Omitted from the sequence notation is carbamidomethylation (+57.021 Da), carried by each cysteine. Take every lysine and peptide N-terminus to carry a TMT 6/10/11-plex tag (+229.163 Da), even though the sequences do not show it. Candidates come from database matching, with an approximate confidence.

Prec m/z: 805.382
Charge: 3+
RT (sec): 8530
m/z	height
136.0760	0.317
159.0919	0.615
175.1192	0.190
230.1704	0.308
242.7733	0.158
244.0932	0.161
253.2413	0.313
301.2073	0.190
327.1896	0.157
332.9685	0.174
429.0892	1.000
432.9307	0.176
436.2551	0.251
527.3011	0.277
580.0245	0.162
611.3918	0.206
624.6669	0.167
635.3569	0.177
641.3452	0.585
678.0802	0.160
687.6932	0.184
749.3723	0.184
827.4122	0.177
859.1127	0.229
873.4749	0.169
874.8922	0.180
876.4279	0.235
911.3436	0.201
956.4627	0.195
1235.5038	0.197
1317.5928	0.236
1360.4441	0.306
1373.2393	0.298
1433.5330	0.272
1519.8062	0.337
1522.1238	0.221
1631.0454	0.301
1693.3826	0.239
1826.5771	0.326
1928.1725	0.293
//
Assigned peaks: 159.0919 imm W; 641.3452 b4; 136.0760 imm Y; 230.1704 tag ion; 527.3011 b3; 1317.5928 b9-NH3; 876.4279 y7; 956.4627 b6; 175.1192 y1; 301.2073 b1; 827.4122 b5
Suggested sequence: APENWEYSQGFINEDMVR (0.90)
PTMs: only the fixed ones
Molecular formula: C104[13C]4H157N26[15N]O34S
Theoretical neutral mass: 2413.1212 Da
Explained intensity: 32%
Backbone bonds with an ion: 7 of 17
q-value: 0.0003
Protein: NADH-cytochrome b5 reductase (A0A3Q2D5K5)
Species: Cyprinodon variegatus
Neutral mass: 2413.124 Da

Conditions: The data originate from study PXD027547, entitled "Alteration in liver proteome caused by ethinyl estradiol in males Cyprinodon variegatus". Sample source (organism): Cyprinodon variegatus. The sample: run type: fraction series; material: liver; sex: male; TMT mix: 5 ethinyl estradiol 100 ng/L pools and 5 solvent control (DMSO) pools; time: 7 days exposure. Digested with trypsin. Mass spectrometer used: LTQ Orbitrap Elite.